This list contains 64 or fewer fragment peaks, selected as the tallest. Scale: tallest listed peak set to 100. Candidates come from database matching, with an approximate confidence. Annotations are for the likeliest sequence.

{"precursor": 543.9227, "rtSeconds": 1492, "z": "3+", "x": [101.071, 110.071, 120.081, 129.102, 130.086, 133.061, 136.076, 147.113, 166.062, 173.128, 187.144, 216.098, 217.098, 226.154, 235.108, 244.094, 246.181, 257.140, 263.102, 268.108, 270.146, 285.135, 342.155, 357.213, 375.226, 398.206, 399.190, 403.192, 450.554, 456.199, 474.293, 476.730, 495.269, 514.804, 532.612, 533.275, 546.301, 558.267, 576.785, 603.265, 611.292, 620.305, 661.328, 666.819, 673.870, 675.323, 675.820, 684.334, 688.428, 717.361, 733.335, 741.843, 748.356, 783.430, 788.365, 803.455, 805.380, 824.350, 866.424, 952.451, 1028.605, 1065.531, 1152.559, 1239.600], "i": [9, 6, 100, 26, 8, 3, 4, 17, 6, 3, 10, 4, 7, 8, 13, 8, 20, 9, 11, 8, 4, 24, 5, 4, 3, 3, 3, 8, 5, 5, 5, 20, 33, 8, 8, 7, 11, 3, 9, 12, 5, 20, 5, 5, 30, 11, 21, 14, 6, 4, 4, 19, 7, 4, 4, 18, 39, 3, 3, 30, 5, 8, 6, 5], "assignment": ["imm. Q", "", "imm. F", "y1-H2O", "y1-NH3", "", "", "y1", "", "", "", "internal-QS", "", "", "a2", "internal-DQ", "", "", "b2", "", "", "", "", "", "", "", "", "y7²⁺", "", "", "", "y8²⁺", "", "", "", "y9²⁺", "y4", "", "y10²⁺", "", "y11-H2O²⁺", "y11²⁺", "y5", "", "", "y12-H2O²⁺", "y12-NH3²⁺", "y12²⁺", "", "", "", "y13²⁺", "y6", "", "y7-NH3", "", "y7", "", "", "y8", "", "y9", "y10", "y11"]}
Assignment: FDQSSLFGSDERNK (almost certain)
Modifications: none; Chemical formula: C69H104N20O26; Calculated monoisotopic mass: 1628.7431 Da; Precursor error: +2.0 ppm; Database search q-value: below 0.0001; Measured neutral mass: 1628.746 Da; Residues whose order the peaks leave open: E11-N13
Looks chimeric with: FHGFNPKDTIVEVK (3+, m/z 544.29): y2 246.181, b2 285.135, b3 342.155, y3 375.226, y4 474.293, b5 603.265, y6 688.428, y7 803.455, y9 1028.605

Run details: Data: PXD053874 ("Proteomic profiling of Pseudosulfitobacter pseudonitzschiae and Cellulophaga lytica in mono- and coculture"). The study covers Cellulophaga lytica and Pseudosulfitobacter pseudonitzschiae. Recorded for this sample: material: cells from agar colonies; medium: RMAR agar (1.2% agar). Digest: trypsin. Measured on Orbitrap Exploris 480 (HCD).